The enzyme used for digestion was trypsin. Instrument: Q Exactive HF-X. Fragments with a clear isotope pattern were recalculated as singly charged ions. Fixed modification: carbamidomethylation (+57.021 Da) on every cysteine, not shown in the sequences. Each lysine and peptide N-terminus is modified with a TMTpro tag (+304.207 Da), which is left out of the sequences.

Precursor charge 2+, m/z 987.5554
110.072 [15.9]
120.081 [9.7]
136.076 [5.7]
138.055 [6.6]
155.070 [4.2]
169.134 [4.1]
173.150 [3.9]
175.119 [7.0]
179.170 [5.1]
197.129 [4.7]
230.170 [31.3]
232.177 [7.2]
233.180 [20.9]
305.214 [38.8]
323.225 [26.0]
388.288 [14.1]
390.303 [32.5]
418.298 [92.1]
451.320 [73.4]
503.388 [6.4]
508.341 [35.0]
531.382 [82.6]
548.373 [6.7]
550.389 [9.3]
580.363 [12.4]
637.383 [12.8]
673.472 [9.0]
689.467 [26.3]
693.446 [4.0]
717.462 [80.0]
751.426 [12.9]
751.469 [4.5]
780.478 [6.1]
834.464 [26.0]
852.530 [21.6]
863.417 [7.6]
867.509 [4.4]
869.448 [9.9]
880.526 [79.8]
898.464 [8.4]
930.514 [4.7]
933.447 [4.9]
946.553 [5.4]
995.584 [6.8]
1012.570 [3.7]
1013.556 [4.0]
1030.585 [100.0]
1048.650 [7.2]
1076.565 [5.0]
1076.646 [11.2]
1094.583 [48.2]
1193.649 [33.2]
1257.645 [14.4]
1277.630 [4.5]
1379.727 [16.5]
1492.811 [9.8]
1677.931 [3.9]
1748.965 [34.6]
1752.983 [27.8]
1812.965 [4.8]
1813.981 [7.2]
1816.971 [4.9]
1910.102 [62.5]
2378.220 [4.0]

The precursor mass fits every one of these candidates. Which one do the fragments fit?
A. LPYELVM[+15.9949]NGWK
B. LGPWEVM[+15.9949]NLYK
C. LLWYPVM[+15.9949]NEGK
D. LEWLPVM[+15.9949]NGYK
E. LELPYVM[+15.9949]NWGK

LLWYPVM[+15.9949]NEGK (C). b and y ions matched to peaks: 2 for A, 2 for B, 12 for C, 2 for D and 3 for E.

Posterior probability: 0.99
Fragment annotation:
136.08  immonium Y
169.13  internal-PV-CO
197.13  internal-PV
305.21  whole tag
390.30  a1
418.30  b1
451.32  y1
503.39  a2
508.34  y2
531.38  b2
637.38  y3
689.47  a3
717.46  b3
751.43  y4
834.46  y5-CH4SO
852.53  a4
880.53  b4
898.46  y5
1030.59  y7-CH4SO
1048.65  a6
1076.57  y7-H2O
1076.65  b6
1094.58  y7
1193.65  y8-CH4SO
1257.65  y8
1379.73  y9-CH4SO
1492.81  y10-CH4SO